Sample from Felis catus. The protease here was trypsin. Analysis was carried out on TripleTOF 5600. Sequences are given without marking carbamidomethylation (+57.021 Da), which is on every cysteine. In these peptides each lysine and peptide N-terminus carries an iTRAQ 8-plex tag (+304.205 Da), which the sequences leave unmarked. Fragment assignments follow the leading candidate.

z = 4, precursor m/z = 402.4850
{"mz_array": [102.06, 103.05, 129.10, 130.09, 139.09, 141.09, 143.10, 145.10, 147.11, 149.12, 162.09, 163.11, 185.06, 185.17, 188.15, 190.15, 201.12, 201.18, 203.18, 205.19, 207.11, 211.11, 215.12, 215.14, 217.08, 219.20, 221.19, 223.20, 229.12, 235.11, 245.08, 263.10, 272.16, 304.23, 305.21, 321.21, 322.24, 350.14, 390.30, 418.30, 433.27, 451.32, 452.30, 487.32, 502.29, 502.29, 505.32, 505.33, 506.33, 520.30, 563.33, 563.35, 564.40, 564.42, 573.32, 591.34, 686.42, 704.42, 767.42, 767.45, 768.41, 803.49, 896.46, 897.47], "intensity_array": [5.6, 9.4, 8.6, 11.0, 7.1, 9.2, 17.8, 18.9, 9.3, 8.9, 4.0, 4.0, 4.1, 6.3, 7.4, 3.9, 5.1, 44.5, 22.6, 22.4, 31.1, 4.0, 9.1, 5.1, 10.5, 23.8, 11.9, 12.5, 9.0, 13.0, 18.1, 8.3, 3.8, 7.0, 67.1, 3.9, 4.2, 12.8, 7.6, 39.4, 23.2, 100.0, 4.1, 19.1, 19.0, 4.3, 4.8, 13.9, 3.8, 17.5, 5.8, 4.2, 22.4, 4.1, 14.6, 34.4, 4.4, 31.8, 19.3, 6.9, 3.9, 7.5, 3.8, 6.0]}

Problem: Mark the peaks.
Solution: 102.06 = Imm-E, 305.21 = intact tag, 350.14 = int SFD, 390.30 = a1, 418.30 = b1, 451.32 = y1, 487.32 = b2-H2O, 505.33 = b2, 564.40 = y2, 767.42 = b4, 896.46 = b5

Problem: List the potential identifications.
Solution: ISFDEFIK [0.99]

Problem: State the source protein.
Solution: Lymphocyte cytosolic protein 1 (LCP1, A0ABI7ZKA3), residues 193 to 200.

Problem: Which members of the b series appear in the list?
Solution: b1, b2, b4 and b5.

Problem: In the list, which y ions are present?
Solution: y1 and y2.

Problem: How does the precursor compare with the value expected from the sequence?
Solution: Calc. m/z 402.4880, error -7.4 ppm.